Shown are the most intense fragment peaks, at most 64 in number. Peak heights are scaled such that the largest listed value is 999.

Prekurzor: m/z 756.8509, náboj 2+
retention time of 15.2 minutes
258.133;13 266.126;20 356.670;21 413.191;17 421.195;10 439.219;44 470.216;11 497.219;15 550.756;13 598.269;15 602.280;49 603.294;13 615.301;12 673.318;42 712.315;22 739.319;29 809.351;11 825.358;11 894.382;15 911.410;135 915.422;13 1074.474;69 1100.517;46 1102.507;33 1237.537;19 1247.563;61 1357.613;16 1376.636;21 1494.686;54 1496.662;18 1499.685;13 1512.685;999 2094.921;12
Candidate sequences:
#1 HQFGQNQAYYEK (prob. 99%)
Mods: none
Chemical formula: C68H93N19O21
Calculated monoisotopic mass: 1511.6793 Da
Error: +5.2 ppm
Share of listed intensity explained: 85%
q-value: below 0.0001
Stretches of unproven order: H1-Q2, E11-K12
Identified fragments:
258.133;13(?) 266.126;20(b2) 356.670;21(?) 413.191;17(b3) 421.195;10(?) 439.219;44(y3) 470.216;11(b4) 497.219;15(?) 550.756;13(y9++) 598.269;15(b5) 602.280;49(y4) 603.294;13(?) 615.301;12(?) 673.318;42(y5) 712.315;22(b6) 739.319;29(?) 809.351;11(?) 825.358;11(?) 894.382;15(b8-NH3) 911.410;135(b8) 915.422;13(y7) 1074.474;69(b9) 1100.517;46(y9) 1102.507;33(?) 1237.537;19(b10) 1247.563;61(y10) 1357.613;16(y11-H2O) 1376.636;21(?) 1494.686;54(?) 1496.662;18(?) 1499.685;13(?) 1512.685;999(prec) 2094.921;12(?)

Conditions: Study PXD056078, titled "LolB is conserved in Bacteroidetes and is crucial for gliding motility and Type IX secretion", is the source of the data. The biological material was derived from Flavobacterium johnsoniae. The sample was digested using trypsin. The mass spectrometer used for acquisition was timsTOF Pro.